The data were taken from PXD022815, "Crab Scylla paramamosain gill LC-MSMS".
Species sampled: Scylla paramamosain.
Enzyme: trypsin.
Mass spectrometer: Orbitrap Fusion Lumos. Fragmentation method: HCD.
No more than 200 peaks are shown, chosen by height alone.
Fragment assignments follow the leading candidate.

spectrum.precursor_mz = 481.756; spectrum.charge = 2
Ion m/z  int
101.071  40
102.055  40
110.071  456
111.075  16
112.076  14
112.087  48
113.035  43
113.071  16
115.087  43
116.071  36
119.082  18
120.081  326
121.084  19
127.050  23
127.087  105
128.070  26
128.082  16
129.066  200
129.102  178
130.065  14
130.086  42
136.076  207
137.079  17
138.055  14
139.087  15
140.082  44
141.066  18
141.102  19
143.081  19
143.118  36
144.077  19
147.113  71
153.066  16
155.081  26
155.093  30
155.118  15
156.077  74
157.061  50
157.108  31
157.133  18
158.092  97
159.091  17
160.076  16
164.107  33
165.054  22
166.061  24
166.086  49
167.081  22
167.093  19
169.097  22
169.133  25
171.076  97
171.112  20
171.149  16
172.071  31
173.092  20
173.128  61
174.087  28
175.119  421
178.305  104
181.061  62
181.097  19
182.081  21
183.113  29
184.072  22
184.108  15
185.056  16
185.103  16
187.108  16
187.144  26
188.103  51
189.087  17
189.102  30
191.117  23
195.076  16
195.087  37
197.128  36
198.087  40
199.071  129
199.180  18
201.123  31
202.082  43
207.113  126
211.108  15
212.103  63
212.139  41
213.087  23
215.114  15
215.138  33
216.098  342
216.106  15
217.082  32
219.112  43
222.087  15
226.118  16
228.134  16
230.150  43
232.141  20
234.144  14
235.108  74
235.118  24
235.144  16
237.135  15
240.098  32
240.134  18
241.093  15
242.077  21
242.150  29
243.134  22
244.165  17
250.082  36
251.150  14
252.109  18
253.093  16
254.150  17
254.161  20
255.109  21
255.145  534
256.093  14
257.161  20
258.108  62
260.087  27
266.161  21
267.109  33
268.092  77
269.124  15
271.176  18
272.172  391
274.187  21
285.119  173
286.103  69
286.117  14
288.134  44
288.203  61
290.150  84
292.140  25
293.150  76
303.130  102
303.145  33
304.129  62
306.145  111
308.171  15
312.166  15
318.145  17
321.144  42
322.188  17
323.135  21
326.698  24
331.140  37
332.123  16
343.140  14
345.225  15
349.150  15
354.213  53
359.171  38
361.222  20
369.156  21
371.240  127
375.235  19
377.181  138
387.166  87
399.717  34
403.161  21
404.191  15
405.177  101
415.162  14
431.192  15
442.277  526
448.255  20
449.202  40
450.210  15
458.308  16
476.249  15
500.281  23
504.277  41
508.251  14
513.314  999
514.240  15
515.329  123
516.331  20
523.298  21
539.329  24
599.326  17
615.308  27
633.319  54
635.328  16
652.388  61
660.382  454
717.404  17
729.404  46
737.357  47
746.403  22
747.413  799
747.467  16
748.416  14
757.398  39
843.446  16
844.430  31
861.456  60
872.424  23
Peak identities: [(175.119, "y1"), (272.172, "y2"), (371.240, "y3"), (442.277, "y4"), (513.314, "y5"), (257.161, "y5^2+"), (660.382, "y6"), (747.413, "y7"), (861.456, "y8"), (216.098, "b2"), (303.130, "b3"), (157.108, "y1-H2O"), (158.092, "y1-NH3"), (254.161, "y2-H2O"), (255.145, "y2-NH3"), (354.213, "y3-NH3"), (729.404, "y7-H2O"), (843.446, "y8-H2O"), (844.430, "y8-NH3"), (198.087, "b2-H2O"), (199.071, "b2-NH3"), (285.119, "b3-H2O"), (286.103, "b3-NH3"), (188.103, "a2"), (115.087, "int. AA-CO"), (143.081, "int. AA"), (143.118, "int. AV-CO"), (169.133, "int. VP-CO"), (171.112, "int. AV"), (174.087, "int. NS-CO"), (184.072, "int. NS-H2O"), (191.117, "int. FA-CO"), (197.128, "int. VP"), (202.082, "int. NS"), (207.113, "int. SF-CO"), (219.112, "int. FA"), (235.108, "int. SF"), (242.150, "int. AAV"), (288.134, "int. SFA-H2O"), (290.150, "int. FAA"), (306.145, "int. SFA"), (331.140, "int. NSF-H2O"), (349.150, "int. NSF"), (377.181, "int. SFAA"), (112.087, "imm. R-NH3"), (120.081, "imm. F"), (121.084, "imm. F isotope"), (748.416, "y7 isotope")]
Putative peptide: TNSFAAVPR (confident)
Theoretical neutral mass: 961.4981 Da | Intensity explained: 56% | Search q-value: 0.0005 | Cleavage: one end was not made by the enzyme | Order taken from the database: none